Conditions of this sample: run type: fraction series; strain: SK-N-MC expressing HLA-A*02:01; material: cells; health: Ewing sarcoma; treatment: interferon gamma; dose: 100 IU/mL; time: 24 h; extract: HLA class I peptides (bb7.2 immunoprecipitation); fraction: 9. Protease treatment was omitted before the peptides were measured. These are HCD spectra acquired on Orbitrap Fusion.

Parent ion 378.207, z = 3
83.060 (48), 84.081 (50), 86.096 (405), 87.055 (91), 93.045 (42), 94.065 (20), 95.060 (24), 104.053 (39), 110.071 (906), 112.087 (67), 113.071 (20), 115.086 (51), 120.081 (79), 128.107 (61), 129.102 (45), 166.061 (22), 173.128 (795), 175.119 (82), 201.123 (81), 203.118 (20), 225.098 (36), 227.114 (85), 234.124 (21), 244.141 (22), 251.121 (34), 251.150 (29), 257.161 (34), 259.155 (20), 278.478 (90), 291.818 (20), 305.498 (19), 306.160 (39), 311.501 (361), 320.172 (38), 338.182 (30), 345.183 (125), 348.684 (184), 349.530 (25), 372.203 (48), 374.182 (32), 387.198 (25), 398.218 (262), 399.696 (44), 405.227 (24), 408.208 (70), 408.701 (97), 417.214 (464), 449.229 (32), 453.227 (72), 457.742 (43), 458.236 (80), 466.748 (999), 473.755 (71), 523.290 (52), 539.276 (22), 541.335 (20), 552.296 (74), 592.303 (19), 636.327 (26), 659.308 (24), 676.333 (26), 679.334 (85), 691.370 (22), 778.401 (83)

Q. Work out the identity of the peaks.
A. y3 +MRV (405.227) | y3++ (203.118) | y4 +F (552.296) | y6++ +SR (398.218) | y7++ +H (466.748) | y7+++ (311.501) | y8++ +L (523.290) | b2 +SL (201.123) | b3 +H (338.182) | y2-NH3 (257.161) | y5-NH3 (691.370) | y6-NH3 (778.401) | y7-H2O++ (457.742) | y7-NH3++ (458.236) | b3-H2O (320.172) | a2 (173.128) | precursor-H2O+++ (372.203) | HS internal (225.098) | SR internal (244.141) | LH internal (251.150) | L/I immonium (86.096) | M immonium (104.053) | H immonium (110.071) | R-NH3 immonium (112.087) | F immonium (120.081)

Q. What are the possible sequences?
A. SLHSRFMRV (99%)